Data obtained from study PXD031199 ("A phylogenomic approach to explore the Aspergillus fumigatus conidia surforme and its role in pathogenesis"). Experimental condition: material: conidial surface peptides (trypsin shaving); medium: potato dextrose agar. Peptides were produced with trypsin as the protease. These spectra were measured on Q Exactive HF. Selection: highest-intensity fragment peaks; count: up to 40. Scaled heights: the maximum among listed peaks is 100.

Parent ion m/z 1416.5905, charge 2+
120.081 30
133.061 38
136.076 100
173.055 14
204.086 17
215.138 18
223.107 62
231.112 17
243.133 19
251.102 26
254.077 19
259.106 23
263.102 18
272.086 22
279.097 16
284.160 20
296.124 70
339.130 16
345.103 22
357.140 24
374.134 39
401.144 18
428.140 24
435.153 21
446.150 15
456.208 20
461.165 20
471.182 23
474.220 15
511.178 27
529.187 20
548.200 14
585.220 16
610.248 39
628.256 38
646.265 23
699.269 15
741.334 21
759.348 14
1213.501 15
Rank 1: GDGDTTVIGGPSGNDGGNSAEIEFDSSYN (prob. 90%)
Chemical formula: C115H170N32O52
Calculated monoisotopic mass: 2831.1642 Da
Share of listed intensity explained: 59%
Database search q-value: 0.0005
Measured neutral mass: 2831.166 Da
Order taken from the database: G1-D2, G3-D4, T6-V7, G9-S27
Peak identities: 136.076 = immonium Y, 296.124 = y2, 223.107 = internal SY-CO, 628.256 = b7-H2O, 133.061 = y1, 120.081 = immonium F, 251.102 = internal SY, 428.140 = b5-H2O, 471.182 = internal PSGND, 646.265 = b7, 345.103 = b4, 741.334 = b8-H2O, 529.187 = b6-H2O, 243.133 = internal EI, 263.102 = internal FD, 215.138 = internal EI-CO, 279.097 = y2-NH3, 446.150 = b5, 759.348 = b8, 173.055 = b2